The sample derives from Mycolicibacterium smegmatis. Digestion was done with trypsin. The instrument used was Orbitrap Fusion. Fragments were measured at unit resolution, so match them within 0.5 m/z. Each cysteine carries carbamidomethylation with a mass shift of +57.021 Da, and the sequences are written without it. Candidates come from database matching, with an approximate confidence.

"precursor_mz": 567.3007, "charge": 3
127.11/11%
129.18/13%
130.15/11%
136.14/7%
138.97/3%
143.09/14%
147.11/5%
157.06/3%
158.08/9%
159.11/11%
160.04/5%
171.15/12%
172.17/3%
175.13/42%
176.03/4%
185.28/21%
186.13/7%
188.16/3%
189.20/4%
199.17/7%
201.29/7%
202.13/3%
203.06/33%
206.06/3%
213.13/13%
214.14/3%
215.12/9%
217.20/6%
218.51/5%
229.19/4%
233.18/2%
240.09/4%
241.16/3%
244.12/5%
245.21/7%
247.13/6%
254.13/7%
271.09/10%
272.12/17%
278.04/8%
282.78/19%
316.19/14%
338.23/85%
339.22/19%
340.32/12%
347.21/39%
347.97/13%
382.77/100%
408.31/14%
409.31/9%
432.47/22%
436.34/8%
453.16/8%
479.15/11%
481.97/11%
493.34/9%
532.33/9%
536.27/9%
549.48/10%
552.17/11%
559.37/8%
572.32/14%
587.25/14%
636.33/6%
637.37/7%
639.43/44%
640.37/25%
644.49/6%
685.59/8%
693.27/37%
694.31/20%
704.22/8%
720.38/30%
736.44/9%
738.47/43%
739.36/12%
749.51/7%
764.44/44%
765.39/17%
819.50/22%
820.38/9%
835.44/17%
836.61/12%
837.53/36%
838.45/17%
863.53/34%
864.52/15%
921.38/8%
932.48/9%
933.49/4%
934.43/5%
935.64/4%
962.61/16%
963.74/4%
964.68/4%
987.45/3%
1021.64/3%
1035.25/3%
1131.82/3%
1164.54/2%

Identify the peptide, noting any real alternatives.
RHAAGAEAVVVSVDYR, firm

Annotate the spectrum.
382.77 (b8++); 338.23 (y2); 764.44 (b8); 639.43 (y5); 738.47 (y6); 175.13 (y1); 347.21 (b7++); 693.27 (b7); 837.53 (y7); 863.53 (b9); 819.50 (y7-H2O); 432.47 (b9++); 694.31 (b7 isotope); 838.45 (y7 isotope); 765.39 (b8 isotope); 962.61 (b10); 864.52 (b9 isotope); 408.31 (a4); 129.18 (a1); 739.36 (y6 isotope); 481.97 (b10++); 820.38 (y7-H2O isotope); 493.34 (b5); 453.16 (y3); 436.34 (b4); 136.14 (imm Y); 963.74 (b10 isotope)

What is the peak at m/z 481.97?
At m/z 481.97 the ion is b10++, which denotes the first 10 residues (RHAAGAEAVV), charge 2+.

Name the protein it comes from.
Lipase LipH (MSMEI_2983, I7G175), residues 104 to 119 (not unique: other genes encoding it, 1).

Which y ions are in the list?
y1, y2, y3, y5, y6 and y7.